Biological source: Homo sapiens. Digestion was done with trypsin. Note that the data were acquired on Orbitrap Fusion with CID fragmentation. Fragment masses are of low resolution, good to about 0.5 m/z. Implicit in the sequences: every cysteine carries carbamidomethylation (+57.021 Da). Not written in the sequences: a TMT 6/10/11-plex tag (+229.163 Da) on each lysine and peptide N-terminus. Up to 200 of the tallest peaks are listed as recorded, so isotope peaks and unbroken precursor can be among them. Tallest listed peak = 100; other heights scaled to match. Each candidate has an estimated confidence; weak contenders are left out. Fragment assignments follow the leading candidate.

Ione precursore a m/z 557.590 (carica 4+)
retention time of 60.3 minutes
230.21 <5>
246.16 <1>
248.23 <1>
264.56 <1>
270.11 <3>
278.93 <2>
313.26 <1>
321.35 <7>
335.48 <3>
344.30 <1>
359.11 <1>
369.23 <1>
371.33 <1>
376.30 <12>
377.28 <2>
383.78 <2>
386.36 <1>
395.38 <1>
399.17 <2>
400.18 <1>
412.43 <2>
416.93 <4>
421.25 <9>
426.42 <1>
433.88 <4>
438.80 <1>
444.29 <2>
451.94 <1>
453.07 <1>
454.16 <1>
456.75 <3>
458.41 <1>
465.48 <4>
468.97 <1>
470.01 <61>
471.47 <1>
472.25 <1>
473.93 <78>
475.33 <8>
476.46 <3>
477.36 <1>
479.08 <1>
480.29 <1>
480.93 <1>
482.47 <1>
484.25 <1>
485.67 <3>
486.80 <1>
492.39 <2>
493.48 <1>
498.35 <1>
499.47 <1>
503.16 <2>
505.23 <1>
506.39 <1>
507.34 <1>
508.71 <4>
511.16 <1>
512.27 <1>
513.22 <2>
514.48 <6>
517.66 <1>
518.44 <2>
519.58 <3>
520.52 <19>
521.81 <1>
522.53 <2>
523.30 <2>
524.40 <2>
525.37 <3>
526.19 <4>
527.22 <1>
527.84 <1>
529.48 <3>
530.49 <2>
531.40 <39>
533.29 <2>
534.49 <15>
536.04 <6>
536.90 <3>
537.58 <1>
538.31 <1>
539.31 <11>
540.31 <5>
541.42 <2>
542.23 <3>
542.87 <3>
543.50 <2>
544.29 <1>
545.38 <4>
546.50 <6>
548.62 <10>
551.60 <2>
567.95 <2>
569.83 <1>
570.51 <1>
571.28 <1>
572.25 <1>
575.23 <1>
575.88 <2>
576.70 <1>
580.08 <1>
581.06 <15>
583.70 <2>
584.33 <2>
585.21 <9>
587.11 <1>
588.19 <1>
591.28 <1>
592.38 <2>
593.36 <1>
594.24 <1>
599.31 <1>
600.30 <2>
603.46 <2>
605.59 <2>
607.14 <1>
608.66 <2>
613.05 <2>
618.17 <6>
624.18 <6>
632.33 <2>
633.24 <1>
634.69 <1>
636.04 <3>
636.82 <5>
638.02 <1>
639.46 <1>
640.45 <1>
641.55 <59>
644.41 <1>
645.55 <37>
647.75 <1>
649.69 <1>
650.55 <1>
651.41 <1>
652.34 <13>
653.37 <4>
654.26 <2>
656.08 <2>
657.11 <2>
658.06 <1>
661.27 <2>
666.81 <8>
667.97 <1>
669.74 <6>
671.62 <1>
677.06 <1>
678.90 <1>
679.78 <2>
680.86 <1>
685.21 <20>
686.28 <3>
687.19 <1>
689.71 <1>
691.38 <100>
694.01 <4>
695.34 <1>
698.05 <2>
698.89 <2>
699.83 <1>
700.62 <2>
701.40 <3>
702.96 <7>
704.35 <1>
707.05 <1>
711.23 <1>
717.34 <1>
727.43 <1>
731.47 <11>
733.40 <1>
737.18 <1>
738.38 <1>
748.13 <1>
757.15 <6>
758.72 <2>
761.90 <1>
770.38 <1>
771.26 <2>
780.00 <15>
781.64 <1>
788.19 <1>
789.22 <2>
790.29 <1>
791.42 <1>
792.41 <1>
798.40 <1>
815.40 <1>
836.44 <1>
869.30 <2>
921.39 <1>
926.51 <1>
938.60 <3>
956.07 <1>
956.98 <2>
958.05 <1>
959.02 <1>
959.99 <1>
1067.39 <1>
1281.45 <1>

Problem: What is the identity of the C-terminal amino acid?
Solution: Residue: lysine (K).

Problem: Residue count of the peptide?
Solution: Residue count: 14.

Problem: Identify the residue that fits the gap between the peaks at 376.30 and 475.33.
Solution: With a residue mass of 99.07, valine (V) matches the gap of 99.03.

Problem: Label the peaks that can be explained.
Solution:
ion	m/z
y4++	473.93
b7++	470.01
b10++	641.55
y5++	531.40
y7++	645.55
y10+++	520.52
y10++	780.00
b8++	534.49
y6++	581.06
b4-NH3	652.34
y1	376.30
y9++	731.47
b3-NH3	539.31
b12+++	585.21
y2	475.33
y8++	702.96
b3-NH3 isotope	540.31
b4-NH3 isotope	653.37
b7	938.60
y2 isotope	476.46
y1 isotope	377.28

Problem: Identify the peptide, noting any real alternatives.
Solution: RLGLPGDEVDNKVK
Reliability: confident, 99%
Close rivals: n/a